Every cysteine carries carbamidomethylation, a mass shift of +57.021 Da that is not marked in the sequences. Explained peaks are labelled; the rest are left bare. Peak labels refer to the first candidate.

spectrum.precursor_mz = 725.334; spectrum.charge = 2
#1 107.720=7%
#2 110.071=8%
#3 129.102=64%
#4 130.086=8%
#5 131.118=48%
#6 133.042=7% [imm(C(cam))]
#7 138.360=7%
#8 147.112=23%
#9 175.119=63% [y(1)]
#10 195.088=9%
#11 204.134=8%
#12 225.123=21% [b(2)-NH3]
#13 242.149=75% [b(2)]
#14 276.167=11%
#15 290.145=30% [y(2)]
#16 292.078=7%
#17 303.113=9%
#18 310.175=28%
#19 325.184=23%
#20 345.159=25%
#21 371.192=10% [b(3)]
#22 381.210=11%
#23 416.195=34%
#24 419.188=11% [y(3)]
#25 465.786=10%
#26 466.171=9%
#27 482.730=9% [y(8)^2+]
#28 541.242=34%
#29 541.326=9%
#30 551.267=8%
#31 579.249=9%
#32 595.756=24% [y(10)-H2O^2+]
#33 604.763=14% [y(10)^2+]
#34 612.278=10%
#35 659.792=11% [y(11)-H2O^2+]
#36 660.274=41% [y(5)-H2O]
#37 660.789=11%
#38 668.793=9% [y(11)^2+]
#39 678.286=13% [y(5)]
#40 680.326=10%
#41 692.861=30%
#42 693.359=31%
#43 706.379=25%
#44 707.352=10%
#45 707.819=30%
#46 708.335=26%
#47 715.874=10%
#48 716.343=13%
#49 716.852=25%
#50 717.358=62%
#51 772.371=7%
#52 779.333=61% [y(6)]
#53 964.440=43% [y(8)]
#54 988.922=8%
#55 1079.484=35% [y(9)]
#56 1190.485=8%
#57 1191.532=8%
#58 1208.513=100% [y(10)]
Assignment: LQEDGKTCVEDR
Est. probability: 0.99
Modified residues: only the fixed ones
Calculated mass: 1448.6566 Da
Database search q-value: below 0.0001
From protein: EGF-like domain-containing protein (A0A7M7PZD4)
Location: 1044-1055
Species: Nasonia vitripennis

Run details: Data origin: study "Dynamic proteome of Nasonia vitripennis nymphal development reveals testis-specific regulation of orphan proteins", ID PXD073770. The biological source of the sample is Nasonia vitripennis. Digestion: trypsin. Acquired on Q Exactive HF.